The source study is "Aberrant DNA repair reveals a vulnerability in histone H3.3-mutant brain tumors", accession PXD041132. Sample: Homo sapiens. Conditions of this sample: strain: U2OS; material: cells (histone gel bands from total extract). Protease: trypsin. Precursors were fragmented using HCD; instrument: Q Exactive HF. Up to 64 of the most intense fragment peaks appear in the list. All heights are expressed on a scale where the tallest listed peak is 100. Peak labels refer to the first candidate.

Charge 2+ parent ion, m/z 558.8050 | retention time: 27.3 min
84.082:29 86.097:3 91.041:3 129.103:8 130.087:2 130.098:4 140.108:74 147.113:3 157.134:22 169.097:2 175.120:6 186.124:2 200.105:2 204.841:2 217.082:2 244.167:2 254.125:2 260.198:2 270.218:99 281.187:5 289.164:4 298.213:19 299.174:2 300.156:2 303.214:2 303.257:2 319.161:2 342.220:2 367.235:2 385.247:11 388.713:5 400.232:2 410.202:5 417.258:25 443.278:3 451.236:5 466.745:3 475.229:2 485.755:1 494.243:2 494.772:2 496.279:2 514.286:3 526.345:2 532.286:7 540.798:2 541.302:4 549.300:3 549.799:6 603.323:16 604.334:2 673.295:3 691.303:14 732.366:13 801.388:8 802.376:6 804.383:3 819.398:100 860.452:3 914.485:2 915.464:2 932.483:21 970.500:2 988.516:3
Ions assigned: 147.113 (y_1 +K), 303.214 (y_2 +R), 417.258 (y_3 +N), 532.286 (y_4 +D), 603.323 (y_5 +A), 732.366 (y_6 +E), 819.398 (y_7 +S), 410.202 (y_7²⁺), 932.483 (y_8 +L), 466.745 (y_8²⁺), 298.213 (b_2 +K[+56.0262]L), 385.247 (b_3 +S), 514.286 (b_4 +E), 970.500 (b_8), 485.755 (b_8²⁺), 129.103 (y_1-H2O), 130.087 (y_1-NH3), 400.232 (y_3-NH3), 801.388 (y_7-H2O), 802.376 (y_7-NH3), 915.464 (y_8-NH3), 281.187 (b_2-NH3), 367.235 (b_3-H2O), 496.279 (b_4-H2O), 157.134 (a_1), 270.218 (a_2), 549.799 (prec-H2O²⁺), 217.082 (int. SE), 84.082 (immonium K-NH3), 86.097 (immonium L/I)
Peptide matches:
  K[+56.0262]LSEADNRK - probable
Theoretical neutral mass: 1115.5935 Da
Error: +1.8 ppm
Explained intensity: 71%
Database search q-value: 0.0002
Order not shown by the fragments: none